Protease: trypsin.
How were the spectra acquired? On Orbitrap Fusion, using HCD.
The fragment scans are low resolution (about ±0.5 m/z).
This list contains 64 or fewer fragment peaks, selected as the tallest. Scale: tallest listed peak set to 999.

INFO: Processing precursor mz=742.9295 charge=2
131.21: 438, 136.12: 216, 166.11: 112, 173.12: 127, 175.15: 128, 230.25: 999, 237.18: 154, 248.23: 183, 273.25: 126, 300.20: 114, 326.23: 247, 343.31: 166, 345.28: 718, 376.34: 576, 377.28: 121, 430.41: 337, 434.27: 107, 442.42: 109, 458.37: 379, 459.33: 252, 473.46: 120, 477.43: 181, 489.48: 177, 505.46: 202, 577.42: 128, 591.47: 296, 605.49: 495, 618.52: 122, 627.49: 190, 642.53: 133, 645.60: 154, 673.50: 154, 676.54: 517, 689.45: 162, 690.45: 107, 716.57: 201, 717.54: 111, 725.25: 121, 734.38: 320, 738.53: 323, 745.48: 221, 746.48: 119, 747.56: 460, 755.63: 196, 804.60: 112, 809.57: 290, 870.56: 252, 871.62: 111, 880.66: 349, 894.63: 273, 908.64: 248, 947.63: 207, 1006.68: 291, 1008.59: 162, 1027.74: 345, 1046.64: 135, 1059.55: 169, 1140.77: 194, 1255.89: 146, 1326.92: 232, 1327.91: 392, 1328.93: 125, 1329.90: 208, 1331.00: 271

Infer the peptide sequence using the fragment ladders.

The precursor ion (m/z 742.9295, charge 2+) has a neutral mass of 1483.844 Da.

In the y series, reading runs from the C-terminus and begins at water plus a proton (19.018):
y1 376.34: +357.32 = K(+229.16)
y2 477.43: +101.09 = T
y3 591.47: +114.04 = N
y4 738.53: +147.06 = F
y5 809.57: +71.04 = A
y6 880.66: +71.09 = A
y7 1027.74: +147.08 = F
y8 1140.77: +113.03 = L/I
The last y ion falls 344.08 short of MH+, which corresponds to D with the terminal +229.16

b ions in order from the N-terminus, measured from a proton (1.007):
b1 345.28: +344.27 = D with the terminal +229.16
b2 458.37: +113.09 = L/I
b3 605.49: +147.12 = F
b4 676.54: +71.05 = A
b5 747.56: +71.02 = A
b6 894.63: +147.07 = F
b7 1008.59: +113.96 = N
Mass difference, last b ion to MH+ minus H2O: 458.25 = perhaps K(+229.16) + T (order unknown)

The matched peptide reads [TMT6plex]-DIFAAFNTK[TMT6plex] and has a calculated mass of 1483.844 Da. Caveat: nothing in these steps tells L from I.

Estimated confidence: 99%
Fragment assignments: 345.28 b1, 376.34 y1, 377.28 y1 M+1, 430.41 a2, 458.37 b2, 477.43 y2, 577.42 a3, 591.47 y3, 605.49 b3, 676.54 b4, 734.38 p-H2O++, 738.53 y4, 747.56 b5, 809.57 y5, 880.66 y6, 894.63 b6, 1008.59 b7, 1027.74 y7, 1140.77 y8